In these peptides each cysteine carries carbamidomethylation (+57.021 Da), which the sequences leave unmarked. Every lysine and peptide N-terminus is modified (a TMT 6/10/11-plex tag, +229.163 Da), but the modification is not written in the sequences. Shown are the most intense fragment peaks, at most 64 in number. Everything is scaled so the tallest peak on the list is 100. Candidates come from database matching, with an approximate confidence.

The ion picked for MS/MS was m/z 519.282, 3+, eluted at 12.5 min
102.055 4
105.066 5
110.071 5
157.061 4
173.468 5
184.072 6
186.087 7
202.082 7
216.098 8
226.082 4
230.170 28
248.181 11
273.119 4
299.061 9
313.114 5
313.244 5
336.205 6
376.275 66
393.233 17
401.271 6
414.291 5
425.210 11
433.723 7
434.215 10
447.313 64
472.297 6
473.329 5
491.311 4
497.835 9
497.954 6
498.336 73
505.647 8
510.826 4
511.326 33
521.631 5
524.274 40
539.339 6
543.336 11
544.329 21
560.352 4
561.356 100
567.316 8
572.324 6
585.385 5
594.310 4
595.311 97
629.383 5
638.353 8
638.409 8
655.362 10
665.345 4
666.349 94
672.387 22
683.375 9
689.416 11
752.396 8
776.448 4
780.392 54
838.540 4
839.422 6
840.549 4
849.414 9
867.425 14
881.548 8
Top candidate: YMAANSQNAK
ID confidence: 0.99
Modifications: only the fixed ones
Monoisotopic mass: 1554.8230 Da
Matched intensity: 67%
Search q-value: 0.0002
Protein's organism: Chaetomium thermophilum
Observed mass: 1554.824 Da
Order taken from the database: none
Annotated peaks: y3 (561.356), b3 (595.311), b4 (666.349), y1 (376.275), y2 (447.313), b5 (780.392), b2 (524.274), tag ion (230.170), y4-NH3 (672.387), y3-NH3 (544.329), b1 (393.233), b6 (867.425), y4 (689.416), b6-H2O (849.414), internal SQ (216.098), a3 (567.316), a5 (752.396), a4 (638.353), internal NS (202.082), internal AN (186.087), internal NS-H2O (184.072), y5 (776.448), internal ANS (273.119)

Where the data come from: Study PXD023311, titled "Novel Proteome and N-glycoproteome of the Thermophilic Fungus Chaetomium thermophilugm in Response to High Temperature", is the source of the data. The biological material was derived from Thermochaetoides thermophila. Experimental condition: strain: CGMCC 3.17990; material: mycelium; medium: CCM medium; time: 3 days growth; temperature: 30, 50 and 55 °C mixed in one TMT set; fraction: 15. Peptides were produced with trypsin as the protease. Instrument and fragmentation method: Q Exactive Plus, HCD.